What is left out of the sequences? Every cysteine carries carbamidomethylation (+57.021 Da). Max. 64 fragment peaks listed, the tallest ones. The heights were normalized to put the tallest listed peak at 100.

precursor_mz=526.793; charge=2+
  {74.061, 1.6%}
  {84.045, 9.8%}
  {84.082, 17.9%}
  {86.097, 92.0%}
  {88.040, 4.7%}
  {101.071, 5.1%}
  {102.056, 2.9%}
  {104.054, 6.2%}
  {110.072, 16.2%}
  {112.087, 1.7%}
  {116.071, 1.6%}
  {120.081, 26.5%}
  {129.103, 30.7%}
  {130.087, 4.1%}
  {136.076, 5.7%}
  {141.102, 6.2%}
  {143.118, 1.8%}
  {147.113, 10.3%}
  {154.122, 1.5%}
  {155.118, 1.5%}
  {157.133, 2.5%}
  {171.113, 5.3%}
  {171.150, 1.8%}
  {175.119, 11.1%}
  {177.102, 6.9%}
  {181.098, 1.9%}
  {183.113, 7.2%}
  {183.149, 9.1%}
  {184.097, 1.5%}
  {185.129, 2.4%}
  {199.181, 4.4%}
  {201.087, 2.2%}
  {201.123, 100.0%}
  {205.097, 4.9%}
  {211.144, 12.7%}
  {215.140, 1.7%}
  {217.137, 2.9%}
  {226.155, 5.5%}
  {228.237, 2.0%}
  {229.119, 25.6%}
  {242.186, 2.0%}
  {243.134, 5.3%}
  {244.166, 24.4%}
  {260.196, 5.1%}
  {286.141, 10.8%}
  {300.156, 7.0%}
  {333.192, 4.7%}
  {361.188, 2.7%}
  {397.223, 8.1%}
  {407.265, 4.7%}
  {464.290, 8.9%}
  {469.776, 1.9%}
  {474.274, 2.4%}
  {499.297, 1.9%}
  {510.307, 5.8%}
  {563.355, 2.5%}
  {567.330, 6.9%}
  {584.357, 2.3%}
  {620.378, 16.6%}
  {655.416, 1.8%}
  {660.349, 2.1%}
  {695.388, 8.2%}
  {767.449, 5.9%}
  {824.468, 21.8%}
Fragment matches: imm K-NH3 (84.082), imm L/I (86.097), a1 (88.040), imm F (120.081), y1-H2O (129.103), y1-NH3 (130.087), internal LG-CO (143.118), y1 (147.113), internal LG (171.113), internal GF-CO (177.102), a2 (201.123), internal GF (205.097), b2 (229.119), y2-H2O (242.186), y2 (260.196), b3 (286.141), internal GFGV (361.188), y3 (407.265), y4 (464.290), y5 (563.355), y6 (620.378), y7 (767.449), y8 (824.468)
Sequences that fit:
1. DLGFGVGFLK (0.99)
Molecular formula: C51H77N11O13 | Intensity explained: 66% | Source protein: 5'-nucleotidase (MXAN_5140, Q1D229) | Position in protein: 47-56 | Neutral mass: 1051.571 Da | Stretches of unproven order: D1-L2

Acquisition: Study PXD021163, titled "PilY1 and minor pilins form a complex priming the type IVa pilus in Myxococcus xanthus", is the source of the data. The specimen is from Myxococcus xanthus DK 1622. Sample conditions: strain: DK1622 derivative. Enzyme: trypsin. Instrument of acquisition: Q Exactive.